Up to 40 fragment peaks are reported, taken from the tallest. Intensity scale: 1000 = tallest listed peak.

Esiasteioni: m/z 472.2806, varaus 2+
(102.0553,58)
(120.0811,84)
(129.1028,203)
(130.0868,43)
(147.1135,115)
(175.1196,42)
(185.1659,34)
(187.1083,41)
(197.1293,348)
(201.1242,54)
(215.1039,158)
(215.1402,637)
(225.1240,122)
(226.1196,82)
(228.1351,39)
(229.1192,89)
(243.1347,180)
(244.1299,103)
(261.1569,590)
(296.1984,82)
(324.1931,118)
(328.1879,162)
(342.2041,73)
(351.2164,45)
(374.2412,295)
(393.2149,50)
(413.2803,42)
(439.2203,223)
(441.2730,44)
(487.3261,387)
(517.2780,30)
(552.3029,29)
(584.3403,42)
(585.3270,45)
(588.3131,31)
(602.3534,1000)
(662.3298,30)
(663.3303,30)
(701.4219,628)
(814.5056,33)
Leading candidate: ELVDLINK
Match confidence: leaning
Close rivals: EIVDLINK (doubtful)
Neutral mass: 942.547 Da
Fragment assignments, taking the likeliest candidate:
102.0553	a1
129.1028	y1-H2O
130.0868	y1-NH3
147.1135	y1
187.1083	internal VD-CO
201.1242	internal DL-CO
215.1039	internal VD
215.1402	a2
225.1240	b2-H2O
228.1351	internal IN
229.1192	internal DL
243.1347	b2
244.1299	y2-NH3
261.1569	y2
324.1931	b3-H2O
328.1879	internal LVD
342.2041	b3
351.2164	y6(2+)
374.2412	y3
439.2203	b4-H2O
441.2730	internal LVDL
487.3261	y4
552.3029	b5-H2O
584.3403	y5-H2O
585.3270	y5-NH3
602.3534	y5
701.4219	y6
814.5056	y7

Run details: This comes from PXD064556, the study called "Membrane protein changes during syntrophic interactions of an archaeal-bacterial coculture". The study's record names Nitratidesulfovibrio vulgaris str. Hildenborough and Methanococcus maripaludis S2. The sample: material: whole cells; medium: CCMA medium, anaerobic, 37 °C; time: stationary phase. The peptides come from proteins digested with trypsin. The fragmentation method was HCD, and the measurements were made on Orbitrap Exploris 480.